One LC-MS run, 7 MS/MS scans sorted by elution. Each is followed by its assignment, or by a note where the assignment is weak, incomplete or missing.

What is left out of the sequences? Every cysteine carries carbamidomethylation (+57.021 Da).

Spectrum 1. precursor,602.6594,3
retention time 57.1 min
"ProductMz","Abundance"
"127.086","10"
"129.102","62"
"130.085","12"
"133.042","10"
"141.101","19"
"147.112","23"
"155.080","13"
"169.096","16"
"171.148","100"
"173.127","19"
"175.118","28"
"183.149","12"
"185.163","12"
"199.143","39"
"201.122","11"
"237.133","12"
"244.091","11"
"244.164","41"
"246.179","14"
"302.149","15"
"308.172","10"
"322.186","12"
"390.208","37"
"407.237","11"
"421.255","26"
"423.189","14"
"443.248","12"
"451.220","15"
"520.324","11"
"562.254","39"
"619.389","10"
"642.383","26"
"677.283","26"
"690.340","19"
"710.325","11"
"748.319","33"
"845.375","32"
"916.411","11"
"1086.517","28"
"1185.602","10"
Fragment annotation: 171.148 (a(2)+), 199.143 (b(2)+), 562.254 (y(6)+), 390.208 (y(4)+), 748.319 (y(8)+), 845.375 (y(9)+), 175.118 (y(1)+), 1086.517 (y(12)+), 677.283 (y(7)+), 421.255 (int(LGIH)), 141.101 (int(AP-CO)), 169.096 (int(AP)), 423.189 (y(9)++), 237.133 (int(HV)), 244.091 (int(ADG)), 916.411 (y(10)+), 407.237 (int(GIHV)), 308.172 (int(GIH)), 619.389 (b(6)+)
Proposed peptide: VVLGIHVGIAPADGDGASR at M+2 (secure)
Mods: none; Elemental formula: C78H130N24O25; Stretches of unproven order: L3-H6, G8-I9, G14-D15, G16-S18

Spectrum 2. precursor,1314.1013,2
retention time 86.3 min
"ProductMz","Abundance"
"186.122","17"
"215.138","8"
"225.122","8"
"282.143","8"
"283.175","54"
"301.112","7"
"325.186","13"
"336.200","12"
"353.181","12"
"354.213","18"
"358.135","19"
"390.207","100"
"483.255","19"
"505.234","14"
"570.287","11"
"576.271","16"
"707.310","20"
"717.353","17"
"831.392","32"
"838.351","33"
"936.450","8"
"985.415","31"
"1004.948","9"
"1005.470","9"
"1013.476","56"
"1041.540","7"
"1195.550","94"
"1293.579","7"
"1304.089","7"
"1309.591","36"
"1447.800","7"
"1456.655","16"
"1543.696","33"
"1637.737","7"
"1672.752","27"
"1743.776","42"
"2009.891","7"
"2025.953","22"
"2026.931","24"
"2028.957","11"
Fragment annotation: 390.207 (y(4)+), 1195.550 (y(11)+), 1013.476 (y(19)++), 283.175 (int(PGK)), 1743.776 (y(16)+), 1309.591 (y(12)+), 1543.696 (y(14)+), 838.351 (y(8)+), 985.415 (y(9)+), 1672.752 (y(15)+), 2025.953 (y(19)+), 707.310 (y(7)+), 483.255 (int(PGKAE)), 354.213 (int(PGKA)), 186.122 (int(GK)), 1456.655 (y(13)+), 576.271 (y(6)+), 505.234 (y(5)+), 325.186 (int(NPI)), 353.181 (b(4)-H2O+), 570.287 (int(PGKAES)), 225.122 (b(2)-H2O+), 215.138 (a(2)+), 282.143 (b(3)-H2O+), 301.112 (int(AGGD)), 1304.089 (parent-H2O++)
Proposed peptide: ELGAGGDPGKAESFNPIFMMADSGAR at M+2 (secure)
Mods: none; Elemental formula: C112H173N31O38S2; Stretches of unproven order: E1-D7, P8-K10, P16-I17, S23-R26

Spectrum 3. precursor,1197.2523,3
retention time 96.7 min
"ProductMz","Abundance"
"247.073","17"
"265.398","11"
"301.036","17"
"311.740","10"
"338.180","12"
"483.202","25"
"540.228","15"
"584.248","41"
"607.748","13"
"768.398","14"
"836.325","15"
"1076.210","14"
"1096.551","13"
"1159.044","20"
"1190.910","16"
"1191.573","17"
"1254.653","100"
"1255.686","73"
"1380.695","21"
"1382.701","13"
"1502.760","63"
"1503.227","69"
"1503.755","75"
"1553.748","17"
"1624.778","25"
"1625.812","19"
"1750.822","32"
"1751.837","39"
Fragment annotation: 1254.653 (y(12)+), 1502.760 (y(29)++), 584.248 (b(5)+), 483.202 (b(4)+), 1159.044 (b(22)-NH3++), 247.073 (b(2)+), 1190.910 (parent-NH3+++), 768.398 (y(15)-H2O++), 338.180 (int(VHT))
Proposed peptide: DMVHTPLTAGGRPLCLEDAPSDPAALEEALGEVR at M+2 (uncertain)

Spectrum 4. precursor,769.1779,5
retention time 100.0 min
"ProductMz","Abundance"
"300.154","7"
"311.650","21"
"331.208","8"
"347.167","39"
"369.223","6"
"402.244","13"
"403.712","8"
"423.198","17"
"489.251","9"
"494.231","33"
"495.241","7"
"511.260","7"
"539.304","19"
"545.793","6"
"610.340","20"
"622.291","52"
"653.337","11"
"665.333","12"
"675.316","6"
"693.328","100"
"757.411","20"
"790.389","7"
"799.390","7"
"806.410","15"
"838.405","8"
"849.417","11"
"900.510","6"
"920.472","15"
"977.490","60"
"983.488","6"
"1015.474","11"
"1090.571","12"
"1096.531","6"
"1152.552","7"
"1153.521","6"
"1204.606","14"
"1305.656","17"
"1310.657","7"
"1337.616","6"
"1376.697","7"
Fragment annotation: 693.328 (b(7)+), 977.490 (y(9)+), 622.291 (b(6)+), 347.167 (b(7)++), 494.231 (b(5)+), 311.650 (b(6)++), 610.340 (y(6)+), 757.411 (y(7)+), 539.304 (y(5)+), 1305.656 (y(12)+), 423.198 (b(4)+), 806.410 (b(8)+), 920.472 (y(8)+), 1204.606 (y(11)+), 402.244 (y(4)+), 1090.571 (y(10)+), 665.333 (a(7)+), 1015.474 (b(21)++), 849.417 (y(16)++), 653.337 (y(12)++), 489.251 (y(9)++), 403.712 (b(8)++), 331.208 (y(3)+), 790.389 (y(15)-NH3++), 300.154 (int(EVA)), 1376.697 (y(13)+), 545.793 (y(10)++), 675.316 (b(7)-H2O+)
Proposed peptide: HGEVAQAIADGTATVVEHDGAITGYATNLGYFAHAVGR at M+2 (probable)
Mods: none; Elemental formula: C168H255N49O55; Stretches of unproven order: H1-V4, A9-A21, T23-Y25, V36-R38

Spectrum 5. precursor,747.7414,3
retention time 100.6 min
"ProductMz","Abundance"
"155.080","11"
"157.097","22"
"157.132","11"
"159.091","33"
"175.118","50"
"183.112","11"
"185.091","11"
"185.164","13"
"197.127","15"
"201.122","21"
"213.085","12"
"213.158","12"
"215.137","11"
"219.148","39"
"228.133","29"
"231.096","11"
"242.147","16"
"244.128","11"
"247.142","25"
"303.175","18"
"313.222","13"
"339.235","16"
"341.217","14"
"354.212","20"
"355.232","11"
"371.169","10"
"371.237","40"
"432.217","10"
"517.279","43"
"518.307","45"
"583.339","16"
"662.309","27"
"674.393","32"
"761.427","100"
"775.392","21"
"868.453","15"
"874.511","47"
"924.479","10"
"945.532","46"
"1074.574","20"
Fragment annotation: 761.427 (y(6)+), 175.118 (y(1)+), 874.511 (y(7)+), 518.307 (y(4)+), 371.237 (y(3)+), 674.393 (y(5)+), 228.133 (b(3)+), 157.097 (b(2)+), 201.122 (int(LS)), 354.212 (y(3)-NH3+), 242.147 (int(GAL)), 583.339 (b(6)+), 197.127 (int(PV)), 341.217 (b(4)+), 313.222 (a(4)+), 213.085 (int(TE-H2O)), 244.128 (int(SK[Formyl])), 155.080 (int(GP)), 231.096 (int(TE)), 355.232 (int(GALL)), 183.112 (int(LS-H2O))
Proposed peptide: VGALLELDGPTTEALSK[Formyl]FPVR (probable)
Mods: formylation on K17; Elemental formula: C101H165N25O32; Precursor error: -1.3 ppm; Stretches of unproven order: V1-G2, L5-E6, L7-A14, P19-V20

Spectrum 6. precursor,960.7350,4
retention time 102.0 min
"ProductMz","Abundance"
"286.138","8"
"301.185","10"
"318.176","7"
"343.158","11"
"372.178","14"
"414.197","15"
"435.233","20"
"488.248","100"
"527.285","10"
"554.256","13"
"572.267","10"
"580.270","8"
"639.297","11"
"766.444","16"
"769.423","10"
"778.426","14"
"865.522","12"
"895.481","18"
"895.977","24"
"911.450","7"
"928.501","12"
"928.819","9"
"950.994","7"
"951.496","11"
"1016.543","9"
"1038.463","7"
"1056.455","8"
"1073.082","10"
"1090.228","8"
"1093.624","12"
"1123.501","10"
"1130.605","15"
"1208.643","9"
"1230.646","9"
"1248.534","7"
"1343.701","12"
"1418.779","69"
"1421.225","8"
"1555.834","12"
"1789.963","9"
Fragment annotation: 1418.779 (y(12)+), 895.977 (y(15)++ isotope), 895.481 (y(15)++), 766.444 (y(6)+), 1130.605 (y(19)++), 414.197 (int(GLDQ)), 778.426 (y(13)++), 372.178 (int(PHH)), 554.256 (b(6)-H2O+), 1093.624 (y(9)+), 928.501 (y(24)+++), 1343.701 (y(23)++), 1555.834 (y(13)+), 865.522 (y(7)+), 951.496 (y(16)-NH3++), 639.297 (int(PPETVD)), 1073.082 (y(18)++), 572.267 (b(6)+), 769.423 (y(13)-H2O++), 1230.646 (y(21)++), 1208.643 (y(10)+), 1789.963 (y(15)+), 1016.543 (y(17)++), 1056.455 (b(11)+), 286.138 (int(GLD)), 1038.463 (b(11)-H2O+), 950.994 (y(16)-H2O++)
Proposed peptide: GTGLDQPGSWGPPETVDLIEPHHPLDEVVTTLLYR at M+1 (probable)
Mods: none; Elemental formula: C173H264N44O55; Stretches of unproven order: G1-Q6, P7-G11, P13-E14, T15-V16, I19-E20, P21-H22, P24-L25, E27-V28, T30-R35

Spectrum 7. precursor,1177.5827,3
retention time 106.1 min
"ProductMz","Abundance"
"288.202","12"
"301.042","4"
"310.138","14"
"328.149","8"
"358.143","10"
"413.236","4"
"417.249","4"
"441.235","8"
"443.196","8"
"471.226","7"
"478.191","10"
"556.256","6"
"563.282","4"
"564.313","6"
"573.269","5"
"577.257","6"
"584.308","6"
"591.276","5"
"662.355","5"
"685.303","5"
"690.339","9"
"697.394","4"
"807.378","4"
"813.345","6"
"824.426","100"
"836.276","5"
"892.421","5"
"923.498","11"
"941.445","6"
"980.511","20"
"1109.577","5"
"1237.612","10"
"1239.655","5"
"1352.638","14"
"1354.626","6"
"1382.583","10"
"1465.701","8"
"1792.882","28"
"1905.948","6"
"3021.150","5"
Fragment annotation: 824.426 (y(6)+), 1792.882 (y(15)+), 980.511 (y(8)+), 310.138 (int(PTE-H2O)), 1352.638 (y(11)+), 288.202 (y(2)+), 923.498 (y(7)+), 478.191 (b(5)+), 1237.612 (y(10)+), 690.339 (b(7)+), 328.149 (int(PTE)), 441.235 (int(LPTE)), 564.313 (y(4)+), 1905.948 (y(16)+), 556.256 (int(PTEID)), 892.421 (b(9)-H2O+), 685.303 (int(PTEIDE)), 573.269 (b(6)-H2O+), 591.276 (b(6)+), 563.282 (a(6)+), 417.249 (y(3)+)
Proposed peptide: FSDGAIVGYDPM[Oxidation]ELLLPTEIDEQGVPYFEIR at M+1 (probable)
Mods: oxidation on M12; Elemental formula: C161H241N35O52S; Stretches of unproven order: F1-A5, G8-L15, P17-I20, E22-Q23, P26-Y27, I30-R31

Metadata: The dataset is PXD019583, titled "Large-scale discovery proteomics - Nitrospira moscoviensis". The sample is from Nitrospira moscoviensis. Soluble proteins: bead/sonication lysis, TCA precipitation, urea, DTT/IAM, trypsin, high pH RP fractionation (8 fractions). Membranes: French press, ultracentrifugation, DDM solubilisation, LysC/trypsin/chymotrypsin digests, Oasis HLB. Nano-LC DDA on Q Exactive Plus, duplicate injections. Conditions of this sample: run type: fraction series; strain: M-1; genome: NZ_CP011801.1; material: cells; medium: NOB mineral salts medium with nitrite; setting: membrane bioreactor, steady state; extract: soluble protein fraction, high pH reversed-phase fractionated; fraction: high pH fraction 6. Protein cleavage by trypsin.